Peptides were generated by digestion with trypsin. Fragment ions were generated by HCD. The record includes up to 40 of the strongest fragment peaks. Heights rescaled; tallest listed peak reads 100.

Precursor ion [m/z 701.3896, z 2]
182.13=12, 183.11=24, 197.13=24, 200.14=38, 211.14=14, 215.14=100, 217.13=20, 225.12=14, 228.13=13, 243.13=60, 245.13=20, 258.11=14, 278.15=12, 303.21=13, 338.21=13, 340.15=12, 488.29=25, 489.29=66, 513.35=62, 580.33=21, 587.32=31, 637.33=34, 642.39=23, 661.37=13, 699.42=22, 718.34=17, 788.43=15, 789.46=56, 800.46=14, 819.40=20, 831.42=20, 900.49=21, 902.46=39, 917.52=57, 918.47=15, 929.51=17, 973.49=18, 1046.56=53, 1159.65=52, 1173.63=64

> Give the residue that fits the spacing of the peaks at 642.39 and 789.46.
Observed difference: 147.07. Matching residue: phenylalanine (F). Residue mass: 147.07.

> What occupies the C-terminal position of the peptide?
Lysine, symbol K.

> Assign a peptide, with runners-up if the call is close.
EILEQFEPIRK
Reliability: 99%

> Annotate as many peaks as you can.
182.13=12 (unknown), 183.11=24 (unknown), 197.13=24 (unknown), 200.14=38 (unknown), 211.14=14 (PI internal), 215.14=100 (a2), 217.13=20 (unknown), 225.12=14 (b2-H2O), 228.13=13 (unknown), 243.13=60 (b2), 245.13=20 (unknown), 258.11=14 (EQ internal), 278.15=12 (unknown), 303.21=13 (y2), 338.21=13 (b3-H2O), 340.15=12 (unknown), 488.29=25 (unknown), 489.29=66 (unknown), 513.35=62 (y4), 580.33=21 (y9++), 587.32=31 (unknown), 637.33=34 (unknown), 642.39=23 (y5), 661.37=13 (unknown), 699.42=22 (unknown), 718.34=17 (unknown), 788.43=15 (unknown), 789.46=56 (y6), 800.46=14 (unknown), 819.40=20 (unknown), 831.42=20 (unknown), 900.49=21 (y7-NH3), 902.46=39 (unknown), 917.52=57 (y7), 918.47=15 (unknown), 929.51=17 (unknown), 973.49=18 (unknown), 1046.56=53 (y8), 1159.65=52 (y9), 1173.63=64 (unknown)
Another precursor seems to contribute: ELDAAALVEGEER [z=2] - 718.34 [y6]; 831.42 [y7]; 902.46 [y8]; 973.49 [y9]